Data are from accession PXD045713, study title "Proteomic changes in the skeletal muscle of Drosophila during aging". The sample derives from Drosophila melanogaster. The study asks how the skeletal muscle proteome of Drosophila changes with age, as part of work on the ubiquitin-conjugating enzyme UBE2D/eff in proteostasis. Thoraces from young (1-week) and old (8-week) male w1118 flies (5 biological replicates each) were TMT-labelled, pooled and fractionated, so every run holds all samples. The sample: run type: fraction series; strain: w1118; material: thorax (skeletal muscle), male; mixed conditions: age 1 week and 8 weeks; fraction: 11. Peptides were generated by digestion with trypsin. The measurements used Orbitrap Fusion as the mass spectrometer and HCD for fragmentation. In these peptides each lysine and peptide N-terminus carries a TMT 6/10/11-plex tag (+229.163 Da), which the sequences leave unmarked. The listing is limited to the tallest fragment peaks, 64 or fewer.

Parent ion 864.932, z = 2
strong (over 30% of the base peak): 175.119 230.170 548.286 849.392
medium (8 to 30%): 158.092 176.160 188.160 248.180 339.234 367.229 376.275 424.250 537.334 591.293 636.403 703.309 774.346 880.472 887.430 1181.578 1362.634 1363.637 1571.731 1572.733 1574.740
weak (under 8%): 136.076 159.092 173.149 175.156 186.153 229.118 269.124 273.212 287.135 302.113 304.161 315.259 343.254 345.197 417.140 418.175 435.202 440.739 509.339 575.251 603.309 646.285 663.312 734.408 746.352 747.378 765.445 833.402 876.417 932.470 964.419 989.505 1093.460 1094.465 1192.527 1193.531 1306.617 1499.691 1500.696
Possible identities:
1. HGLVEDWDLMER | almost certain
Modifications: only the fixed ones
Calculated mass: 1727.8504 Da
Backbone bonds with an ion: 11 of 11
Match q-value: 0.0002
Source protein: Actin-related protein 3 (Arp3, P32392)
Organism: Drosophila melanogaster
Assigned peaks: 158.092 (y1-17); 159.092 (immonium W); 175.119 (y1); 229.118 (internal VE); 230.170 (cleaved tag); 287.135 (y2-17); 302.113 (internal DW); 304.161 (y2); 339.234 (a1); 367.229 (b1); 417.140 (internal DWD); 418.175 (y3-17); 424.250 (b2); 435.202 (y3); 440.739 (b6(2+)); 509.339 (a3); 537.334 (b3); 548.286 (y4); 591.293 (b8(2+)); 636.403 (b4); 646.285 (y5-17); 663.312 (y5); 765.445 (b5); 849.392 (y6); 880.472 (b6); 964.419 (y7); 1093.460 (y8); 1094.465 (y8 13C); 1181.578 (b8); 1192.527 (y9); 1193.531 (y9 13C); 1362.634 (y11); 1363.637 (y11 13C)